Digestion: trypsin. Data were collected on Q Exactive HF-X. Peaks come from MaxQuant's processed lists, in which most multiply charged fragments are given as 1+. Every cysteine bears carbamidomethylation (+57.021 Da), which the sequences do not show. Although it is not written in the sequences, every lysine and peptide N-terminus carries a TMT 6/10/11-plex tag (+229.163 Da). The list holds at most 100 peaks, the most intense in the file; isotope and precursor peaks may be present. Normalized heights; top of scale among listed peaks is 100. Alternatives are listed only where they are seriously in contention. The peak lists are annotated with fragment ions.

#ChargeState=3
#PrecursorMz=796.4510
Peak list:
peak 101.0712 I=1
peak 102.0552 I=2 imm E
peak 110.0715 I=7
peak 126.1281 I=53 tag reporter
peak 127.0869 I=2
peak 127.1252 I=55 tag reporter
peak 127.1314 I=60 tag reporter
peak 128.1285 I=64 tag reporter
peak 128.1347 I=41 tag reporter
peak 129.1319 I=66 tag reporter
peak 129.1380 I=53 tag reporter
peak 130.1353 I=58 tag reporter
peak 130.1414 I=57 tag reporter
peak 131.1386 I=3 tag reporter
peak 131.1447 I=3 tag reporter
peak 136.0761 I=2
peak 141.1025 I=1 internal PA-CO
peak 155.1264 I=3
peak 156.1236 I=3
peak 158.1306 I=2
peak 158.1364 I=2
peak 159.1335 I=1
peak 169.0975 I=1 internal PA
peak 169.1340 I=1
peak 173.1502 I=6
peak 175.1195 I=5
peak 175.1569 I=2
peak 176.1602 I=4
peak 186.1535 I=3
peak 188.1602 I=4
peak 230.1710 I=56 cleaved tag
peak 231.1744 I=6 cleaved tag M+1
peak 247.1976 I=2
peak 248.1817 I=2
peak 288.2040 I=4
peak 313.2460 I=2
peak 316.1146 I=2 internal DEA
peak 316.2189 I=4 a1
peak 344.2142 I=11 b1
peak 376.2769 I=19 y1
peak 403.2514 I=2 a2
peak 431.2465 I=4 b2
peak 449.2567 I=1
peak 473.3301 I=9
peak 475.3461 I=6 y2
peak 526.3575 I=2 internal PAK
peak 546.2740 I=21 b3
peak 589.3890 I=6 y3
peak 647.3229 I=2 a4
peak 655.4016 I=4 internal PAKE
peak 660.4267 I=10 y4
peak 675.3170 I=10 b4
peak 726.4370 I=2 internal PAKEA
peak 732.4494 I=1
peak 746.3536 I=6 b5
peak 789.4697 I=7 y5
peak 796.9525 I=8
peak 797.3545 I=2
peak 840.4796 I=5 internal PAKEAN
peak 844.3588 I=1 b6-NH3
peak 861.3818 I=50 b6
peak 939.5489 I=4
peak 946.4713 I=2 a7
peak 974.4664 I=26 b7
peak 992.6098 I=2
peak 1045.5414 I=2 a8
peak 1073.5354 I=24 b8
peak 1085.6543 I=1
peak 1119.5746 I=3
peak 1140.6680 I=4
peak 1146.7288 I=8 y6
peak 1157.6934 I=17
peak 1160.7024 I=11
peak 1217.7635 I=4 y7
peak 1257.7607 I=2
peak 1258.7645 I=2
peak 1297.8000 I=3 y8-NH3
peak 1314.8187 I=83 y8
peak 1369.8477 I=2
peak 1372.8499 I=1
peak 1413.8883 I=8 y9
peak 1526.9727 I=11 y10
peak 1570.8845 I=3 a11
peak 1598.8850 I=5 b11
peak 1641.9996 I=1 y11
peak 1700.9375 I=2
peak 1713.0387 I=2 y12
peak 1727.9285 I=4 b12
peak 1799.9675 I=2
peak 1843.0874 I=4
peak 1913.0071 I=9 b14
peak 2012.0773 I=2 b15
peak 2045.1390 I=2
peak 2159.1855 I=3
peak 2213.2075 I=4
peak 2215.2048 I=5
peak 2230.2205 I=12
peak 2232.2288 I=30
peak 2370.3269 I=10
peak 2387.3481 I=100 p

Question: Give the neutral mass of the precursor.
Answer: A neutral mass of 2386.331 Da follows from (m/z − 1.00728) × 3.

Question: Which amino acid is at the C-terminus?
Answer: Lysine [K].

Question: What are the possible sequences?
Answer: NSDEADLVPAKEANVK, probability 0.99